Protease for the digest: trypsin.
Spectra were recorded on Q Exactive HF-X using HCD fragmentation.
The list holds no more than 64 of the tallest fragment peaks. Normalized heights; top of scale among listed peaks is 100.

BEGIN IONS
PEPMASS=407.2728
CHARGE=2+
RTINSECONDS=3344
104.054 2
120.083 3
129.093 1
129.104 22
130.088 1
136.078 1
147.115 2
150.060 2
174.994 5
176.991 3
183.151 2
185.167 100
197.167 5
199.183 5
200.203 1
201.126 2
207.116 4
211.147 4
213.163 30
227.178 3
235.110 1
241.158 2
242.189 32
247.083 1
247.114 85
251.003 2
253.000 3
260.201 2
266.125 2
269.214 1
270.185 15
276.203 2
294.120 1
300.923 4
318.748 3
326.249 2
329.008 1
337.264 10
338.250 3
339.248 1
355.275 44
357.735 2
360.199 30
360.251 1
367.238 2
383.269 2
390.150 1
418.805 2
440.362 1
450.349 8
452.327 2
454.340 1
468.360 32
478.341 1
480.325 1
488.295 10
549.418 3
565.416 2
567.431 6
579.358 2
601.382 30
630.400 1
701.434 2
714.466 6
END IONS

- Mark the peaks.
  [(104.054, "immonium M"), (150.060, "y1"), (183.151, "int(LP-CO)"), (185.167, "a2"), (199.183, "int(LL-CO)"), (211.147, "int(LP)"), (213.163, "b2"), (227.178, "int(LL)"), (242.189, "int(LK)"), (247.114, "y2"), (326.249, "b3"), (355.275, "int(LLK)"), (357.735, "y6²⁺"), (360.199, "y3"), (452.327, "int(LKLP)"), (454.340, "b4"), (468.360, "int(LLKL)"), (488.295, "y4"), (549.418, "b5-H2O"), (567.431, "b5"), (601.382, "y5"), (714.466, "y6")]

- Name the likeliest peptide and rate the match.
  VLLKLPM
Certainty: firm, 99%